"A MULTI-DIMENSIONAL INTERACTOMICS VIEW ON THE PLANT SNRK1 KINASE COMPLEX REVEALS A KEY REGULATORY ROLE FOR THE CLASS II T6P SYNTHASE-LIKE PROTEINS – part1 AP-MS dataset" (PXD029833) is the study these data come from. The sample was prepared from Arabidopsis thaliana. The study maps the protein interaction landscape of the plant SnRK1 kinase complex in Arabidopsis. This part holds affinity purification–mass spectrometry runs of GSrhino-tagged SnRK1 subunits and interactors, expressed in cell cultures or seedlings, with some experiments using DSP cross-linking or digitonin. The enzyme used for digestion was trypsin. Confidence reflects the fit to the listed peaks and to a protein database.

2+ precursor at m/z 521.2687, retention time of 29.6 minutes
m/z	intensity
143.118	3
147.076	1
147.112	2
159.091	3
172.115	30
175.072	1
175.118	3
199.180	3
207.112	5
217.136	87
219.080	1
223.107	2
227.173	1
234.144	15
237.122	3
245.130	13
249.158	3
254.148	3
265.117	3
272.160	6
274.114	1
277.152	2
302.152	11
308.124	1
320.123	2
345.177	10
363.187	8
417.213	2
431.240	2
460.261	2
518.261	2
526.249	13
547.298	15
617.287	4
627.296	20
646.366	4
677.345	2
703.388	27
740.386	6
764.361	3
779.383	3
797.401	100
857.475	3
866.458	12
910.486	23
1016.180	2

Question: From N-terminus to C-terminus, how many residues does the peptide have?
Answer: Length: 9 residues.

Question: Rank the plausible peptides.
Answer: {"MLGLTYESK": "99%"}

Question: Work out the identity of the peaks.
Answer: 147.112 y1 | 217.136 a2 | 234.144 y2 | 237.122 internal TY-28 | 245.130 b2 | 254.148 internal GLT-18 | 265.117 internal TY | 272.160 internal GLT | 302.152 b3 | 345.177 y3-18 | 363.187 y3 | 526.249 y4 | 627.296 y5 | 740.386 y6 | 779.383 y7-18 | 797.401 y7 | 910.486 y8

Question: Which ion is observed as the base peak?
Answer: The m/z 797.401 peak is y7, meaning the last 7 residues (GLTYESK), charge 1+.

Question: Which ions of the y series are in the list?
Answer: y1, y2, y3, y4, y5, y6, y7 and y8.